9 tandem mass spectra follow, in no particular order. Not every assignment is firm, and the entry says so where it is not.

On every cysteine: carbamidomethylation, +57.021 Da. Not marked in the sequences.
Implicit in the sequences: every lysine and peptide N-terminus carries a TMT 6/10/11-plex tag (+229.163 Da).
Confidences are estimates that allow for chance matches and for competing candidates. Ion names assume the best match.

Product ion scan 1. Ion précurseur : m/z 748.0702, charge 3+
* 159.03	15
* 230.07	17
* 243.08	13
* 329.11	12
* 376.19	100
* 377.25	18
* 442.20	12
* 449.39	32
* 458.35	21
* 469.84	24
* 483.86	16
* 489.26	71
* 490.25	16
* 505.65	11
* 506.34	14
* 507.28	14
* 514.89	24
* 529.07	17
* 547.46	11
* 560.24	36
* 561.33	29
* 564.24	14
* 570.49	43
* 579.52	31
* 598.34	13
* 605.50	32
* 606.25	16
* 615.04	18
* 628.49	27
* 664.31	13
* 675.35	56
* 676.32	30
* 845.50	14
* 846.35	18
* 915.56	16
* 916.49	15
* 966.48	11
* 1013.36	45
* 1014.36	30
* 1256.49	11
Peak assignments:
376.19: y1
489.26: y2
560.24: y3
675.35: y4
845.50: y6
916.49: y7
329.11: b1
442.20: b2
1013.36: b7
564.24: b8++
628.49: b9++
514.89: b8-H3PO4++
579.52: b9-H3PO4++
615.04: b10-H3PO4++ or y10++
377.25: y1 M+1
490.25: y2 M+1
676.32: y4 M+1
1014.36: b7 M+1
Putative IDs:
- VLSTS[Phospho]TDLEAAVADALK - tentative
- VLST[Phospho]STDLEAAVADALK - doubtful
- VLS[Phospho]TSTDLEAAVADALK - doubtful
- VLSTST[Phospho]DLEAAVADALK - doubtful
The site of the modification is ambiguous.

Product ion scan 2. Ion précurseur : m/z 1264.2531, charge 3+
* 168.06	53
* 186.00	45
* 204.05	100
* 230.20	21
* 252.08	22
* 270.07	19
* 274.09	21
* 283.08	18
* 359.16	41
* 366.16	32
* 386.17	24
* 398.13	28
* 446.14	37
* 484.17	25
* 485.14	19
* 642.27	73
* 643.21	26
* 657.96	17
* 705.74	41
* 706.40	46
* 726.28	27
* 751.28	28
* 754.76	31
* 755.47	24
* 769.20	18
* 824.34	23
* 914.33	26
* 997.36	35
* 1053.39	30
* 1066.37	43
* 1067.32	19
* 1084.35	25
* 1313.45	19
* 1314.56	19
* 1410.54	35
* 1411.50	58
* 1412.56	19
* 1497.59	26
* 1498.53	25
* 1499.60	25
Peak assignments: none made
Putative IDs: no peptide assigned

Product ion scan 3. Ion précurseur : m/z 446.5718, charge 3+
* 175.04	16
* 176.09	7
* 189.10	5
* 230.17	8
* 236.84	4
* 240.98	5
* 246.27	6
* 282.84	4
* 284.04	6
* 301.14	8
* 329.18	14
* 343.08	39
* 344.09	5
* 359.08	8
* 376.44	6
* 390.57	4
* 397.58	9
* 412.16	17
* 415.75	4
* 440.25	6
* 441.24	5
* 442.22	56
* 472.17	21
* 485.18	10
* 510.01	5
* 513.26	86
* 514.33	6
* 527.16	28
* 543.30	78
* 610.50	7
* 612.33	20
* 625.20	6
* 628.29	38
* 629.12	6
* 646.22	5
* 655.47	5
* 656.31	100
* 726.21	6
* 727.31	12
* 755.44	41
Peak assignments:
175.04: y1
343.08: y3
510.01: y4
625.20: y5
726.21: y6
329.18: b1
442.22: b2
513.26: b3
612.33: b4
412.16: y4-H3PO4
527.16: y5-H3PO4
727.31: y7-H3PO4
301.14: a1
514.33: b3 M+1
Putative IDs:
- VLAVTDS[Phospho]PAR - confident

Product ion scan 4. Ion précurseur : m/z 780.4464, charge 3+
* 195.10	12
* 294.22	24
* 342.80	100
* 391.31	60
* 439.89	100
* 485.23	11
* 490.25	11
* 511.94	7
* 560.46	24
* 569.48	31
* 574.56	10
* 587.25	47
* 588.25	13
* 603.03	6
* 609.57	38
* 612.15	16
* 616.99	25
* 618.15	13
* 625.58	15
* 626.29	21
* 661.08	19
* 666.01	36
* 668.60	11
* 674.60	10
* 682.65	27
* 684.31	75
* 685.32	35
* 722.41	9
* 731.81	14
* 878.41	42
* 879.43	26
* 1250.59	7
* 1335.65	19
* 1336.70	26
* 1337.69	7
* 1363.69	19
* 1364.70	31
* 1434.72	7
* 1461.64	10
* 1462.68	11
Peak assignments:
490.25: y3
587.25: y4
294.22: y4++
684.31: y5
342.80: y5++
391.31: y6++
878.41: y7
439.89: y7++
485.23: b2
674.60: b11++
1461.64: b12
731.81: b12++
569.48: b10-H3PO4++
1250.59: b11-H3PO4
626.29: b11-H3PO4++
666.01: b11-H2O++
1363.69: b12-H3PO4
682.65: b12-H3PO4++
722.41: b5-H2O or b12-H2O++
588.25: y4 M+1
685.32: y5 M+1
1462.68: b12 M+1
Putative IDs:
- VRPASTGGLS[Phospho]LLPPPPGGK - tentative
- VRPAS[Phospho]TGGLSLLPPPPGGK - doubtful
- VRPAST[Phospho]GGLSLLPPPPGGK - doubtful
The site of the modification is ambiguous.

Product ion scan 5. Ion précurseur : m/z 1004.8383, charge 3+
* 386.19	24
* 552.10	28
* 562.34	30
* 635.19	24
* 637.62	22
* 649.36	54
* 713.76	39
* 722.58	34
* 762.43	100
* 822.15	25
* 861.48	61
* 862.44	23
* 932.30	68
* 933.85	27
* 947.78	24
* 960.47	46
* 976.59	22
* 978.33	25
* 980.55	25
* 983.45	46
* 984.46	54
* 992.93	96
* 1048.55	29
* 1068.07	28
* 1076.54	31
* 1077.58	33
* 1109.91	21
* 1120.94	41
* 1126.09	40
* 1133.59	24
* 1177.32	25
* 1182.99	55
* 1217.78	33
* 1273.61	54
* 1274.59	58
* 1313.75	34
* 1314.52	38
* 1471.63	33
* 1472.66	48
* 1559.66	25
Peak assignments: none made
Putative IDs: not identified

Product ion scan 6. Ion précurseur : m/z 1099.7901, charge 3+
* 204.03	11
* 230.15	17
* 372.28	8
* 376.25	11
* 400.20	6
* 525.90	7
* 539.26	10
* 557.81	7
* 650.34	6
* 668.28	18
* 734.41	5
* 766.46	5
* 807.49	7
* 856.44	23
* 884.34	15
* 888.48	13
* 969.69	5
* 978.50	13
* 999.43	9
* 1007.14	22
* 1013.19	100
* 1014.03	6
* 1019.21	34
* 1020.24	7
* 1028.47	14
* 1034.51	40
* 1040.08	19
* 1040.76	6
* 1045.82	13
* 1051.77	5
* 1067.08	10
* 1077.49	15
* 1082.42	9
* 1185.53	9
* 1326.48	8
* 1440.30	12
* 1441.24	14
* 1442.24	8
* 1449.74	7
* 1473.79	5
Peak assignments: none made
Putative IDs: unidentified

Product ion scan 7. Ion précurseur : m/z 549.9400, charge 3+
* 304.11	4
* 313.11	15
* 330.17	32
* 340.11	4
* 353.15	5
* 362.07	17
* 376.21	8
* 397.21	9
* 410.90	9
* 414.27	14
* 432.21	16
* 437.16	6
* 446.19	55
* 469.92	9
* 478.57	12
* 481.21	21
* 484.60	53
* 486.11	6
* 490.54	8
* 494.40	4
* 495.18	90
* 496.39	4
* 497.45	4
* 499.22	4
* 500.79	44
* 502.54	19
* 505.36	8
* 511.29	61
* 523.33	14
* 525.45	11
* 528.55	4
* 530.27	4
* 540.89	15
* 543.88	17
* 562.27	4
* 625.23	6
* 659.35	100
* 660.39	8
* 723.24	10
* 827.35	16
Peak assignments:
376.21: y1
562.27: y2
659.35: y3
330.17: y3++
827.35: y5
414.27: y5++
397.21: b1
495.18: b6++
543.88: b7++
499.22: y7-H3PO4++
723.24: b4-H3PO4
362.07: b4-H3PO4++
446.19: b6-H3PO4++
486.11: b6-H2O++
410.90: b5-H3PO4++ or b4++
660.39: y3 M+1
Putative IDs:
- S[Phospho]RTS[Phospho]PAPWK - fairly confident
- SRT[Phospho]S[Phospho]PAPWK - doubtful
The site of the modification is ambiguous.

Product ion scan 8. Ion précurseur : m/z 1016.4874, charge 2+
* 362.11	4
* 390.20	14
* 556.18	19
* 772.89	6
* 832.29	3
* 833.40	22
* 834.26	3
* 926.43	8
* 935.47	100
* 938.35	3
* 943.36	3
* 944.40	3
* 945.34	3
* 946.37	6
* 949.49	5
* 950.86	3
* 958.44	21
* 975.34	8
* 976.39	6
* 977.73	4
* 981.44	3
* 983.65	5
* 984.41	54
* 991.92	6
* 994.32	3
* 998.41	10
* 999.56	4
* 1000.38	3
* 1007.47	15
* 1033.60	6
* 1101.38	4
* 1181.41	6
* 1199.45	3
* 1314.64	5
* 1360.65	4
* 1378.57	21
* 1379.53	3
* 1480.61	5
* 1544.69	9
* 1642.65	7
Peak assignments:
833.40: y5
946.37: y6
1033.60: y7
1378.57: y10
1642.65: y12
390.20: b1
1199.45: b8
1360.65: y10-H2O
1544.69: y12-H3PO4
772.89: y12-H3PO4++
556.18: b3-H3PO4
981.44: b6-H2O
1101.38: b8-H3PO4
1181.41: b8-H2O
362.11: a1
1007.47: parent-H2O++
1379.53: y10 M+1
Putative IDs:
- CPS[Phospho]PTM[Oxidation]SLPSSWK - confident

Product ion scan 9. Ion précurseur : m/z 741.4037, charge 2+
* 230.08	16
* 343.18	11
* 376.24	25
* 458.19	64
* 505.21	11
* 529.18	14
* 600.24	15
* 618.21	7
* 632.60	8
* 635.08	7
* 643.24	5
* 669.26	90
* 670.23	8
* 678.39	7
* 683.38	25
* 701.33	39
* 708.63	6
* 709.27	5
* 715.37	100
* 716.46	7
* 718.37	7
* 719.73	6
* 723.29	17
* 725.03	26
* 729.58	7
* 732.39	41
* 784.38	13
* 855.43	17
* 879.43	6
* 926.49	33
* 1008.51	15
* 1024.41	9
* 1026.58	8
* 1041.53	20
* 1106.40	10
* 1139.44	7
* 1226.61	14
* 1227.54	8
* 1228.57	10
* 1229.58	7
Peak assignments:
376.24: y1
505.21: y2
618.21: y3
715.37: y4
1024.41: y7
1139.44: y8
343.18: b1
458.19: b2
529.18: b3
600.24: b4
1106.40: b8
784.38: y5-H3PO4
855.43: y6-H3PO4
926.49: y7-H3PO4
1041.53: y8-H3PO4
669.26: b5-H3PO4
879.43: b7-H3PO4
1008.51: b8-H3PO4
732.39: parent-H2O++
670.23: b5-H3PO4 M+1
716.46: y4 M+1
Putative IDs:
- IDAAS[Phospho]PLEK - confident

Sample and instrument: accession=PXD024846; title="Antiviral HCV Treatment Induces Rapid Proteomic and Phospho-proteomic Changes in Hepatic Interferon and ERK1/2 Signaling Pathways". The sample was taken from Homo sapiens. Spectra from Orbitrap Fusion. MS2 resolution: low (0.5 m/z tolerance).